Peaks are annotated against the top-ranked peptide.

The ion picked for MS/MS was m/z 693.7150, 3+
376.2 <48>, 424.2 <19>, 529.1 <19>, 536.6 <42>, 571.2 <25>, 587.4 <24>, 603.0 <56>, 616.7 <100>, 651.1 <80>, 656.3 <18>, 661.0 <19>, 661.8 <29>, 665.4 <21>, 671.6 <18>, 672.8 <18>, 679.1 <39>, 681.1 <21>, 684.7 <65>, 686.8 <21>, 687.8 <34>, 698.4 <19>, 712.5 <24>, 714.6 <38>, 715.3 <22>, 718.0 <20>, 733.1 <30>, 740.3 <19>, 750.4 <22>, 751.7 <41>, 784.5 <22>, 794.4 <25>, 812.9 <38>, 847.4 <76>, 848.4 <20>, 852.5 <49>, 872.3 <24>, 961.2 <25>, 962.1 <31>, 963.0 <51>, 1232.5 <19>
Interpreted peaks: 376.2: y1; 651.1: y3; 750.4: y4; 847.4: y5; 424.2: y5^2; 698.4: y9^2; 587.4: b1; 536.6: b5^2; 1232.5: b6; 616.7: b6^2; 665.4: b7^2; 714.6: b8^2; 852.5: b10^2; 656.3: b7-H2O^2 or a2; 687.8: p-H2O^3; 848.4: y5 isotope
Best match: (+229.16)-K(+229.16)PTWTC(+57.02)PVC(+57.02)DK(+229.16)
Posterior probability: 99%
Mods: a TMT 6/10/11-plex tag on the N-terminus, a TMT 6/10/11-plex tag on K1, carbamidomethylation on C6, carbamidomethylation on C9 and a TMT 6/10/11-plex tag on K11
Elemental formula: C84[13C]12H154N19[15N]3O24S2
Calculated monoisotopic mass: 2078.1261 Da
Share of listed intensity explained: 47%
Protein match: E3 SUMO-protein ligase PIAS3 (PIAS3, Q9Y6X2)
Stretches of unproven order: T3-T5, C9-D10

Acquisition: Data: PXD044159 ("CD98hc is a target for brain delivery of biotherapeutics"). The sample was prepared from Homo sapiens. Protein digestion was performed with trypsin. Run on Orbitrap Fusion, fragmented with CID. MS2 resolution: low (0.5 m/z tolerance).